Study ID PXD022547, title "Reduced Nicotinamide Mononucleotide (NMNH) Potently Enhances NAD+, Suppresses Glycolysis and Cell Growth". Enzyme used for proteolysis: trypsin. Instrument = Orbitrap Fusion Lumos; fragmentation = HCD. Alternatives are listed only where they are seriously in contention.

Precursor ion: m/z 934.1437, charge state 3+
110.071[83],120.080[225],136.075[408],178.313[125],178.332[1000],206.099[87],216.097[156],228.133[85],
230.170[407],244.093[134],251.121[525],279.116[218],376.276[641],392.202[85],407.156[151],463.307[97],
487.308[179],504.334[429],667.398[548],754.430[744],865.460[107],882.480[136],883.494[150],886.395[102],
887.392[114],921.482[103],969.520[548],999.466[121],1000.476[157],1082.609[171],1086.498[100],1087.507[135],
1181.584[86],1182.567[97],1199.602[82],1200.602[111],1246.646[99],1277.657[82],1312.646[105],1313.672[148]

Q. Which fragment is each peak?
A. {"376.28": "y1 +K[TMT6plex]", "504.33": "y2 +Q", "667.40": "y3 +Y", "754.43": "y4 +S", "882.48": "y5 +Q", "969.52": "y6 +S", "1082.61": "y7 +L", "279.12": "b2 +MF", "392.20": "b3 +L", "886.40": "b8", "999.47": "b9 +L", "1086.50": "b10 +S", "1199.60": "b11 +I", "1312.65": "b12 +I", "487.31": "y2-NH3", "865.46": "y5-NH3", "1181.58": "b11-H2O", "1182.57": "b11-NH3", "251.12": "a2", "216.10": "int SQ", "228.13": "int IN", "244.09": "int NE", "407.16": "int NEY", "110.07": "H immonium", "120.08": "F immonium", "136.08": "Y immonium", "230.17": "cleaved tag", "887.39": "b8 isotope", "1087.51": "b10 isotope", "1200.60": "b11 isotope"}

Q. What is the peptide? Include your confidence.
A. MFLGDNAHLSIINEYLSQSYQK[TMT6plex] - 0.99

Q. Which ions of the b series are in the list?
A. b2, b3, b8, b9, b10, b11 and b12.